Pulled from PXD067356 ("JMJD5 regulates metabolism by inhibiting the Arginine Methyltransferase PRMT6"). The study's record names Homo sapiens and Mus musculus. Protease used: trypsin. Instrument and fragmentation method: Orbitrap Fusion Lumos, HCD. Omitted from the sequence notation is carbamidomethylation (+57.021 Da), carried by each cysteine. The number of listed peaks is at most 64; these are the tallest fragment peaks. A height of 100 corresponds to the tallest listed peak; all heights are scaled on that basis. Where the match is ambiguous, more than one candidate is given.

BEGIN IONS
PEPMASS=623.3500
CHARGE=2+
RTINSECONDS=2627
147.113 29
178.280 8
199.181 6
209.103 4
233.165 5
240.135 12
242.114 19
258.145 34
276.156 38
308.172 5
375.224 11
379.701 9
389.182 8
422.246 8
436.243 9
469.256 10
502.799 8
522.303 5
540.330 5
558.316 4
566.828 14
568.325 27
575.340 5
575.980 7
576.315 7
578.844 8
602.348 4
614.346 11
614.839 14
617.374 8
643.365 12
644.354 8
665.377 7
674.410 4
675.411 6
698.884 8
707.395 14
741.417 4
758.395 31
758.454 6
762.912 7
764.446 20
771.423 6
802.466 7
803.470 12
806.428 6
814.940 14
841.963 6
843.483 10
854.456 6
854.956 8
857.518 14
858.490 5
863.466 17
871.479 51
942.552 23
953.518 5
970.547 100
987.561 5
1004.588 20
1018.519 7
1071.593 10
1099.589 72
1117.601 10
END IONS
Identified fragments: 147.113 y1; 276.156 y2; 375.224 y3; 602.348 y5; 758.454 y6; 857.518 y7; 1004.588 y8; 502.799 y8++; 566.828 y9++; 242.114 b2; 389.182 b3; 644.354 b5; 758.395 b6; 379.701 b6++; 871.479 b7; 436.243 b7++; 970.547 b8; 1099.589 b9; 258.145 y2-H2O; 987.561 y8-NH3; 558.316 y9-NH3++; 854.456 b7-NH3; 953.518 b8-NH3; 843.483 a7; 942.552 a8; 1071.593 a9; 614.346 prec-H2O++; 614.839 prec-NH3++
Peptide call: [+42.0106]-AQFVRNLVEK
Estimated confidence: 99%
Elemental formula: C56H92N16O16 | Mass error: -1.8 ppm | Intensity explained: 65% | Backbone bonds with an ion: 9 of 9 | Measured neutral mass: 1244.685 Da | Residues the ladder does not order: none